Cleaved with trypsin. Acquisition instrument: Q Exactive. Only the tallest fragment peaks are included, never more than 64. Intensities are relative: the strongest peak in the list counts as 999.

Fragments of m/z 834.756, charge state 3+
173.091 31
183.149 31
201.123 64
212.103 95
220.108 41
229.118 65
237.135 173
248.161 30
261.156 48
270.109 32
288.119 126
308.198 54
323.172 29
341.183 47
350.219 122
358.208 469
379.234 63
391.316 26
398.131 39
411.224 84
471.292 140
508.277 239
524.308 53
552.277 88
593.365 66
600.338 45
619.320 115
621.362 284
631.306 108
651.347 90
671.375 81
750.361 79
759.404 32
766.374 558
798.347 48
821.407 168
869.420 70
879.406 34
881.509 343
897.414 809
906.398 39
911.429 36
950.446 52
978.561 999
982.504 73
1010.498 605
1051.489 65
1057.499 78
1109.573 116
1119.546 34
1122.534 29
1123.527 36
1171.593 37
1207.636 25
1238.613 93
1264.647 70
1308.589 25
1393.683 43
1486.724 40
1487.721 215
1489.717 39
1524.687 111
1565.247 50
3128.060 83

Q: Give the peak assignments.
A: internal-IS 201.123, internal-NP 212.103, internal-VE 229.118, b2 237.135, y2 261.156, internal-PPL 308.198, y3-NH3 341.183, b3 350.219, y3 358.208, internal-PPLA 379.234, internal-PLAE 411.224, y4 471.292, internal-PPLAE 508.277, internal-PLAEI 524.308, b5 552.277, y5 600.338, internal-PPLAEI 621.362, b6 651.347, y6 671.375, b7 766.374, a8 869.420, b8-H2O 879.406, y8 881.509, b8 897.414, y9 978.561, a9 982.504, b9 1010.498, b10 1109.573, y11 1207.636, b11 1238.613, y12 1264.647

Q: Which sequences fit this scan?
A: VHISDVDMIVEGDNPPLAEIPNK (99%)

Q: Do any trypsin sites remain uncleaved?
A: None were missed.

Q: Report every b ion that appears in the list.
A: b2, b3, b5, b6, b7, b8, b9, b10 and b11.